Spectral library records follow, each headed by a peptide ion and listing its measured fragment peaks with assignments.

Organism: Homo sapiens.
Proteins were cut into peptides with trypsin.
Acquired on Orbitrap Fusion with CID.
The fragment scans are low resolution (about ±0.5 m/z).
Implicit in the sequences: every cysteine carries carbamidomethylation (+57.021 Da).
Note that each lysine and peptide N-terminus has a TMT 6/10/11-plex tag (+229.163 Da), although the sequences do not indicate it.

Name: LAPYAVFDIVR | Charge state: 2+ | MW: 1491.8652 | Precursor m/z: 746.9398
#mz	height	Ion
230.16	14.5
315.20	10.5	a1
343.17	31.4	b1
376.27	15.1
386.17	8.1	a2
387.20	26.1	y3
414.22	37.9	b2
422.78	5.9
447.23	4.1
523.32	17.6
524.22	4.9
560.36	5.3
573.18	6.6
591.78	4.8
594.33	14.7
595.32	6.8
625.92	5.3
649.39	5.4	y5
673.32	4.3
674.34	12.8	b4
675.26	6.6	b4+i
681.01	14.8
693.27	8.5
694.27	4.0
711.66	4.2
717.48	5.8	a5
720.29	9.0
723.70	3.9
726.79	4.5
730.84	4.9
737.65	39.7	precursor-H2O(2+)
738.35	9.1
764.50	6.5
765.40	14.7
766.56	9.5
773.38	17.7
814.13	4.1
819.40	4.7	y7
822.73	30.8
823.44	5.0
838.10	5.9
844.51	11.7	b6
858.45	42.4
863.75	4.8
877.25	4.1
920.47	4.3
932.09	21.8
982.54	4.6	y8
991.53	4.0	b7
994.78	8.9
1018.59	6.4
1079.54	100.0	y9
1080.49	9.5	y9+i
1106.58	56.2	b8
1117.51	5.8
1150.58	51.5	y10
1151.62	8.0	y10+i
1219.66	9.3	b9
1263.64	10.7
1318.70	14.8	b10
1335.69	12.2
1336.71	6.1
1337.72	17.6
1338.66	9.1
Reliability: 0.95

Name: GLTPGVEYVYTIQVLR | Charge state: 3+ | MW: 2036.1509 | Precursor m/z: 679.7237
#mz	height	Ion
288.19	20.3	y2
376.21	40.6
377.32	16.8
387.24	21.7	y3
433.29	21.1
475.22	13.4
501.34	11.2	b3
515.29	51.8	y4
516.32	26.5
523.91	57.2	b8(2+)
548.28	40.6
573.53	96.1	b9(2+)
578.27	14.8
628.36	29.7	y5
629.43	15.7	y5+i
632.64	8.7
653.31	9.7
655.09	47.5	b10(2+)
658.40	10.7
659.43	13.7
661.32	12.3
662.26	13.7
663.20	11.9
664.04	9.3
668.15	24.1
669.16	18.5
670.98	29.2
673.99	28.2	precursor-H2O(3+)
689.47	27.5
696.61	29.1
705.58	43.3	b11(2+)
709.57	10.9
723.39	14.3
725.09	9.6
729.36	25.0	y6
730.31	19.9
731.62	13.5
745.83	23.5
746.55	15.7
752.71	38.5
753.32	100.0
754.37	11.0
762.21	30.7	b12(2+)
775.10	8.4
781.12	15.9
782.15	31.7
794.53	8.6
803.50	23.2
822.66	17.1
831.17	29.6
831.93	36.1
875.72	88.4	b14(2+)
876.41	32.4	y15(2+)
883.39	15.7	b7
884.42	16.6
892.51	44.3	y7
893.49	40.5
920.57	11.1
932.25	68.8	b15(2+)
932.95	18.6
991.57	9.1	y8
1046.45	11.7	b8
1047.45	8.5	b8+i
1064.62	25.1
Reliability: 0.99

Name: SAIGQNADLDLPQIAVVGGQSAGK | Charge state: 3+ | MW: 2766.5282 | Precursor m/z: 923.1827
#mz	height	Ion
376.19	14.6	y1
433.19	26.2	y2
504.29	36.4	y3
591.33	30.1	y4
720.61	16.2
776.39	32.3	y6
799.86	10.5
815.46	19.3
816.49	11.3
833.40	100.0	y7
837.75	12.6
859.57	22.4
869.00	84.1	b15(2+)
874.15	21.4
874.88	11.5
879.57	11.4
884.16	14.4
887.39	19.6
890.21	10.4
891.49	23.1	y16(2+)
892.59	14.5
895.83	11.0
896.90	17.3
901.38	17.5
902.31	19.5
903.17	10.7
905.19	11.3
907.11	12.2
910.85	21.2
912.01	11.5
914.10	16.0
932.52	14.6	y8
933.50	12.0
944.77	14.5
949.30	10.8	y17(2+)
962.01	11.4
968.00	79.7	b17(2+)
979.66	13.6
996.58	37.1	b18(2+)
1009.26	11.1
1025.02	20.8	b19(2+)
1027.29	13.4
1030.89	21.4
1034.49	15.2
1042.20	15.1
1058.70	12.3
1067.93	12.9
1070.53	13.6
1080.36	13.6
1089.21	14.3	b20(2+)
1093.15	17.7
1099.41	17.6
1101.72	12.6
1115.09	11.0
1123.48	13.3
1132.74	86.3	b21(2+)
1159.17	31.0	b22-H2O(2+)
1159.93	14.2
1196.71	16.2	b23(2+)
1214.64	14.8	b10
1232.19	13.7
1262.40	10.7
1327.62	69.0	b11
1328.62	16.6	b11+i
Reliability: 0.99